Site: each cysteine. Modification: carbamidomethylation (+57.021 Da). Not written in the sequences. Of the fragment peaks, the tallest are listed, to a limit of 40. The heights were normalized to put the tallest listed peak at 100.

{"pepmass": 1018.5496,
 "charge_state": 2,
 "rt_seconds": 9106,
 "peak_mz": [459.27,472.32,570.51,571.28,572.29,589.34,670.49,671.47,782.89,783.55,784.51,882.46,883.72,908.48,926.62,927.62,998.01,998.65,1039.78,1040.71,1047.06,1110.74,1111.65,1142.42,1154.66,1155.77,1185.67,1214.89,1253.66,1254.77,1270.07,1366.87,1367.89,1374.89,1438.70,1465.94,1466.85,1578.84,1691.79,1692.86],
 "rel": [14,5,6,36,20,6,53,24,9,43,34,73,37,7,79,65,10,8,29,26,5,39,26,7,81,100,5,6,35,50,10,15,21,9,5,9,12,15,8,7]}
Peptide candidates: {"(carb)-ELADVVLVDIPQLENPTK": "very likely, 90%"}
Mods: carbamylation on the N-terminus
Elemental formula: C90H150N22O31
Monoisotopic mass: 2035.0837 Da
Precursor mass error: +0.4 ppm
Intensity explained: 57%
Bonds covered: 9 of 17
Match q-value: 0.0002
Species: Bacillus subtilis
Residues whose order the peaks leave open: E1-D4, P11-E14, P16-K18
Peak identities:
- 459.27: y4
- 472.32: b4
- 570.51: y5-H2O
- 571.28: b5
- 670.49: b6
- 671.47: b6 iso1
- 782.89: y14++
- 783.55: b7
- 882.46: b8
- 908.48: y8-H2O
- 926.62: y8
- 1039.78: y9
- 1110.74: b10
- 1111.65: b10 iso1
- 1154.66: y10
- 1253.66: y11
- 1366.87: y12
- 1465.94: y13
- 1691.79: b15
- 1692.86: b15 iso1

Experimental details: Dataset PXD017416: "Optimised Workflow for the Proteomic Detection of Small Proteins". In terms of species, the sample is from Bacillus subtilis subsp. subtilis str. 168. Experimental condition: strain: 168 trp+; material: cells; extract: Lys-C digest; method: LTQ Orbitrap Elite, CID. MS/MS fragmentation: CID. Low-resolution MS/MS; allow 0.5 m/z on fragment masses.